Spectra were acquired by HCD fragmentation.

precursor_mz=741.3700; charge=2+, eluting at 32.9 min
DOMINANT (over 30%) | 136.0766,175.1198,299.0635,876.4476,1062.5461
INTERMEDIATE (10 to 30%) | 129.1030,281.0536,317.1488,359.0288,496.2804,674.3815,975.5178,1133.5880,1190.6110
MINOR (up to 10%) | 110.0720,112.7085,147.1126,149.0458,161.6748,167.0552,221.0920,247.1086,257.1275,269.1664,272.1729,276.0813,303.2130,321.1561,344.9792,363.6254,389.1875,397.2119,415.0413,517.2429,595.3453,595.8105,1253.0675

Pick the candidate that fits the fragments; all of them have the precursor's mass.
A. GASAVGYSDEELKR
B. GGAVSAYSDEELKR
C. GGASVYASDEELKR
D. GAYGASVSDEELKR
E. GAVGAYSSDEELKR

D - GAYGASVSDEELKR. How many b and y ions match? 4 for A, 4 for B, 4 for C, 9 for D and 4 for E.

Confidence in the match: confident, 99%
Peak identities:
136.0766 imm. Y
175.1198 y1+
221.0920 int YG
303.2130 y2+
595.8105 y11++
674.3815 y5+
876.4476 y7+
975.5178 y8+
1062.5461 y9+
1133.5880 y10+
1190.6110 y11+